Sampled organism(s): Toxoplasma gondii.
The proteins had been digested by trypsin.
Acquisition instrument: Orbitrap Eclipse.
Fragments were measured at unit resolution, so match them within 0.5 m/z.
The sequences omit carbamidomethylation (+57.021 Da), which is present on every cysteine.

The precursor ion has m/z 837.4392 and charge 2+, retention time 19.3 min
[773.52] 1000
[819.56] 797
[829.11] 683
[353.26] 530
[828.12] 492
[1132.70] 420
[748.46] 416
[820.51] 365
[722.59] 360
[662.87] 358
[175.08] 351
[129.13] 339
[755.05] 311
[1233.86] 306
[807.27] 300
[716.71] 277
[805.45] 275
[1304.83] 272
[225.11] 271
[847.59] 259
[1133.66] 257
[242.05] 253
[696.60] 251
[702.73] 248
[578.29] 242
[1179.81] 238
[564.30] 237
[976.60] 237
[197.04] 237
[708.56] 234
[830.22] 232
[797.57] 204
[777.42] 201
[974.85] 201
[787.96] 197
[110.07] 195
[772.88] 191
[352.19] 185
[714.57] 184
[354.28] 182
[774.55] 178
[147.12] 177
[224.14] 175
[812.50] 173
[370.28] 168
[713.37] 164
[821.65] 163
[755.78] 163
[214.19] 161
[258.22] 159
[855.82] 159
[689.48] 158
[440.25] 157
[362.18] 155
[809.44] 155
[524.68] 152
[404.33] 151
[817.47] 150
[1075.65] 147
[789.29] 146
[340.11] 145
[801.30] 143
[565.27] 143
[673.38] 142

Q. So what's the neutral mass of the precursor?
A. In daltons, 1672.864, from (m/z − 1.00728) × 2.

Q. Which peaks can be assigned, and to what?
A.
129.13 → y1-H2O
147.12 → y1
214.19 → a2
258.22 → y2-H2O
353.26 → b3-NH3
354.28 → b3-NH3 iso1
370.28 → b3
404.33 → y3
748.46 → y6
773.52 → y14^2+
809.44 → b8-H2O
828.12 → prec-H2O^2+
847.59 → y7
976.60 → y8
1075.65 → y9
1132.70 → y10
1133.66 → y10 iso1
1233.86 → y11
1304.83 → y12

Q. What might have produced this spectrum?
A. QLQATGVEVSQEKEK
Probability correct: 0.99

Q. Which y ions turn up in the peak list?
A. y1, y3, y6, y7, y8, y9, y10, y11, y12 and y14.